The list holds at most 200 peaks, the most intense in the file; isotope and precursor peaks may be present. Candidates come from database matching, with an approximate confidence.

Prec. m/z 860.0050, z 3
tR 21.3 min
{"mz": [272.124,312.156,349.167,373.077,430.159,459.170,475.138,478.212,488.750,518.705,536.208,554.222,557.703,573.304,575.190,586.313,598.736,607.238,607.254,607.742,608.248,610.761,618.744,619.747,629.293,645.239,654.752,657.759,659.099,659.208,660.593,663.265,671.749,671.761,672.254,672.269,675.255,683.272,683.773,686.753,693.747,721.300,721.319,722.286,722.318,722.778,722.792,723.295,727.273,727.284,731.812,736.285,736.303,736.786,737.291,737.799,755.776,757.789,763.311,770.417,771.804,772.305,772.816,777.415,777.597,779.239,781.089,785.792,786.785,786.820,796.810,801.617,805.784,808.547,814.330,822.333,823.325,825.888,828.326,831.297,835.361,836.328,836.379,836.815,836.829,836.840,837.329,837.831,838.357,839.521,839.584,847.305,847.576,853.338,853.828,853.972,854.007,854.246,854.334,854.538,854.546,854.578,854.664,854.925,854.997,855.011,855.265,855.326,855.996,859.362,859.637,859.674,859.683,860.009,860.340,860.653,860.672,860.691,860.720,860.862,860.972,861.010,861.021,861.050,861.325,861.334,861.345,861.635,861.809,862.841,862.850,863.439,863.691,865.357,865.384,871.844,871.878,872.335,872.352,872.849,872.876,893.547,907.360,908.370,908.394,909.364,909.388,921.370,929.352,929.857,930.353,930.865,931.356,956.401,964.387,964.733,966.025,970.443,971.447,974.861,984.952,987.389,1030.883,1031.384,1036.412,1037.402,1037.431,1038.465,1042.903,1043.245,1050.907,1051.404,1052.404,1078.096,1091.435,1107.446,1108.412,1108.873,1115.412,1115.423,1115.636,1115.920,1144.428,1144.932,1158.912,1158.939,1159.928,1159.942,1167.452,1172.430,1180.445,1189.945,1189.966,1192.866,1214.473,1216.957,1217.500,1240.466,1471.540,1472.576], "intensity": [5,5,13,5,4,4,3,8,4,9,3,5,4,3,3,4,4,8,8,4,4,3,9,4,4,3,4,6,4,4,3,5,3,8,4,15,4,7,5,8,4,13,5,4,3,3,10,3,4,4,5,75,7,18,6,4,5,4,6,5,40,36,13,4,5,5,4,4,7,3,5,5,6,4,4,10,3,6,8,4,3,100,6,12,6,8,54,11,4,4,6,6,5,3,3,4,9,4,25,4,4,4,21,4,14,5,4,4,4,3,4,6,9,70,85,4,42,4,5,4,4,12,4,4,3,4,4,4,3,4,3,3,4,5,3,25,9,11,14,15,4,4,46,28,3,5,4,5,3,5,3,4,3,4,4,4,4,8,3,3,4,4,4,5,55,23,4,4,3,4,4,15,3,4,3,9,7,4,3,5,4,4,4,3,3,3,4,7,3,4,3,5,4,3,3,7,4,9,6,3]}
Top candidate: VTETSSHDIY[Phospho]EEAEADNEESDK (99%)
Modified residues: phosphorylation on Y10 | Monoisotopic mass: 2576.9916 Da | Explained intensity: 41% | Cleavages seen: 13 of 21 | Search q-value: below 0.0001 | From protein: MAP7 domain-containing protein 3 (MAP7D3, Q8IWC1)
Peaks accounted for: {"349.167": "y3", "478.212": "y4", "607.254": "y5", "721.300": "y6", "836.328": "y7", "907.360": "y8", "1036.412": "y9", "518.705": "y9^2+", "1107.446": "y10", "554.222": "y10^2+", "618.744": "y11^2+", "683.272": "y12^2+", "1030.883": "y17^2+", "970.443": "b9", "607.238": "b10^2+", "671.761": "b11^2+", "1471.540": "b12", "736.285": "b12^2+", "771.804": "b13^2+", "871.844": "b15^2+", "929.352": "b16^2+", "1050.907": "b18^2+", "1115.423": "b19^2+", "1158.939": "b20^2+", "1180.445": "y20-H2O^2+", "312.156": "b3-H2O", "727.273": "b12-H2O^2+", "862.841": "b15-H2O^2+", "854.007": "prec-H2O^3+", "854.334": "prec-NH3^3+", "272.124": "int. AEA", "373.077": "int. Y[Phospho]E", "459.170": "int. EEAE", "607.742": "b10^2+ 13C", "608.248": "b10^2+ 13C2", "683.773": "y12^2+ 13C", "736.786": "b12^2+ 13C", "737.291": "b12^2+ 13C2", "737.799": "b12^2+ 13C3", "772.305": "b13^2+ 13C", "872.352": "b15^2+ 13C", "872.849": "b15^2+ 13C2", "908.370": "y8 13C", "929.857": "b16^2+ 13C", "930.353": "b16^2+ 13C2", "971.447": "b9 13C", "1031.384": "y17^2+ 13C", "1115.920": "b19^2+ 13C"}

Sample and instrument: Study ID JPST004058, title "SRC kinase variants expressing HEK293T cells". The sample comes from Homo sapiens. The sample: strain: HEK293T; material: cell lysate; extract: TiO2 phosphopeptide enrichment. Proteins were subjected to digestion with trypsin.